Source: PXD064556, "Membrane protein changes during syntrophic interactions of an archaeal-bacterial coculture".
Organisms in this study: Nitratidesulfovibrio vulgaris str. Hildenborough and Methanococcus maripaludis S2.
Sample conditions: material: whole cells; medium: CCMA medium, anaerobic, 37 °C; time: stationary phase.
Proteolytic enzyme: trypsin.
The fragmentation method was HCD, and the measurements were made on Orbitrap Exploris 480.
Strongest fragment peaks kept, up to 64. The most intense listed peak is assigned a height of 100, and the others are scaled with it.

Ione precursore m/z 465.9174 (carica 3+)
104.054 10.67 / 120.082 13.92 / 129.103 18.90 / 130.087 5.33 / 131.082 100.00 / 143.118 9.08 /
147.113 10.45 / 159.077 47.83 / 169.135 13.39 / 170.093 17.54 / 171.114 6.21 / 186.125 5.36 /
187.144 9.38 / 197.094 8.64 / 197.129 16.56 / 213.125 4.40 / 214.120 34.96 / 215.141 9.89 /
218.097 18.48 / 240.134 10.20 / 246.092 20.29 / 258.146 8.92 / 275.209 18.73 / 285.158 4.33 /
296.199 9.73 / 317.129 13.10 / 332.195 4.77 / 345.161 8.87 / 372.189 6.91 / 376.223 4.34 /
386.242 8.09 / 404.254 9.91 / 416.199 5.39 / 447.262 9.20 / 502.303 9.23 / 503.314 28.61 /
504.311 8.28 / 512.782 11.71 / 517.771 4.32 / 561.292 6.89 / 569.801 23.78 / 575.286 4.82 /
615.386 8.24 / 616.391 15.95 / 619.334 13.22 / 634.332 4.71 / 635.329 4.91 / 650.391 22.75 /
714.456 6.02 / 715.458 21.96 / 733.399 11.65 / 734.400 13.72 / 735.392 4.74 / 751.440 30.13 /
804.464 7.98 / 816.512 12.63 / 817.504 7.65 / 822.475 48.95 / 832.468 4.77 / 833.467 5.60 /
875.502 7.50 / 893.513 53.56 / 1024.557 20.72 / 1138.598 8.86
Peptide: SAVNMAATFVEKK (confidence 0.99)
Mods: none | Calculated monoisotopic mass: 1394.7228 Da | Precursor error: +5.4 ppm | Intensity explained: 71% | Cleavages seen: 10 of 12 | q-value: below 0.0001
Ions assigned:
ion	m/z
y1	147.113
y2	275.209
y3	404.254
y5	650.391
y6	751.440
y6++	376.223
y7	822.475
y8	893.513
y8++	447.262
y9	1024.557
y9++	512.782
y10	1138.598
y10++	569.801
y11++	619.334
b2	159.077
b3	258.146
b4	372.189
y1-H2O	129.103
y1-NH3	130.087
y3-H2O	386.242
y7-H2O	804.464
y8-H2O	875.502
y10-NH3++	561.292
b3-H2O	240.134
a2	131.082
int. AV-CO	143.118
int. AV	171.114
int. VN-CO	186.125
int. VN	214.120
int. NM-CO	218.097
int. NM	246.092
int. AVN	285.158
int. NMA	317.129
int. VNM	345.161
int. AVNM	416.199
Imm-M	104.054
Imm-F	120.082
Probable co-eluting peptide: ITVLGIQGK (2+, m/z 464.80): b2 215.141, y3 332.195, y5 502.303, y6 615.386, y7 714.456